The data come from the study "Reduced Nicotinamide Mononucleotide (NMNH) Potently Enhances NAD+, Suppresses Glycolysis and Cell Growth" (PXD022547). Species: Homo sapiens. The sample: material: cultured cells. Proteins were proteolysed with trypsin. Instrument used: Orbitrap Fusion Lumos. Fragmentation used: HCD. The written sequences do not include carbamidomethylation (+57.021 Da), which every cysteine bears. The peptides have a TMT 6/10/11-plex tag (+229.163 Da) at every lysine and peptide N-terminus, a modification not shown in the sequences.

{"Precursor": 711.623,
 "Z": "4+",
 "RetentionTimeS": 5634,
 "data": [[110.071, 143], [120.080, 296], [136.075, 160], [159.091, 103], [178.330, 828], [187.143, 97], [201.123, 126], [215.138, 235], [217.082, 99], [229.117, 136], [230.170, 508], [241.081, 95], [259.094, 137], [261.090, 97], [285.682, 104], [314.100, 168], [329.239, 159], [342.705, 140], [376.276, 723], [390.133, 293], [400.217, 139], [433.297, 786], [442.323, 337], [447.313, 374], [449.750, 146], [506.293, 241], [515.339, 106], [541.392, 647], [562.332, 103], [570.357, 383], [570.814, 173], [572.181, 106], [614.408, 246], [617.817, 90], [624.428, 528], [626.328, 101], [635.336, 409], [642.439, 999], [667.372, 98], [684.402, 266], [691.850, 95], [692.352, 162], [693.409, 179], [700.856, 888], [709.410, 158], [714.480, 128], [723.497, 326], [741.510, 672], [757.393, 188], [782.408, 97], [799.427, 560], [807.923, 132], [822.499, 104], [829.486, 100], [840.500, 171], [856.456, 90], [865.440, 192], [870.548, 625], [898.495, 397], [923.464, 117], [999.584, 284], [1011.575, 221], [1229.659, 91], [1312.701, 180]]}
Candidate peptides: {"VLVTVEEDDTIMEELVDNHGK": "firm"}
Mods: only the fixed ones
Molecular formula: C117[13C]8H205N27[15N]2O43S
Theoretical neutral mass: 2842.4676 Da
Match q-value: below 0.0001
Source protein: N-acetylneuraminate-9-phosphate synthase (NANS, Q9NR45)
Measured neutral mass: 2842.463 Da
Order taken from the database: none
Assigned peaks:
| m/z | ion |
|---|---|
| 110.071 | Imm-H |
| 187.143 | internal-TI-CO |
| 201.123 | internal-VT |
| 215.138 | internal-TI |
| 217.082 | internal-DT |
| 229.117 | internal-VE |
| 230.170 | cleaved tag |
| 241.081 | internal-EE-H2O |
| 259.094 | internal-EE |
| 261.090 | internal-ME |
| 285.682 | y3++ |
| 329.239 | b1 |
| 342.705 | y4++ |
| 376.276 | y1 |
| 390.133 | internal-MEE |
| 400.217 | y5++ |
| 433.297 | y2 |
| 442.323 | b2 |
| 449.750 | y6++ |
| 506.293 | y7++ |
| 541.392 | b3 |
| 570.357 | y3 |
| 570.814 | y8++ |
| 624.428 | b4-H2O |
| 626.328 | y9-H2O++ |
| 635.336 | y9++ |
| 642.439 | b4 |
| 667.372 | y4-NH3 |
| 684.402 | y4 |
| 691.850 | y10-H2O++ |
| 700.856 | y10++ |
| 723.497 | b5-H2O |
| 741.510 | b5 |
| 757.393 | y11++ |
| 782.408 | y5-NH3 |
| 799.427 | y5 |
| 807.923 | y12++ |
| 865.440 | y13++ |
| 870.548 | b6 |
| 898.495 | y6 |
| 999.584 | b7 |
| 1011.575 | y7 |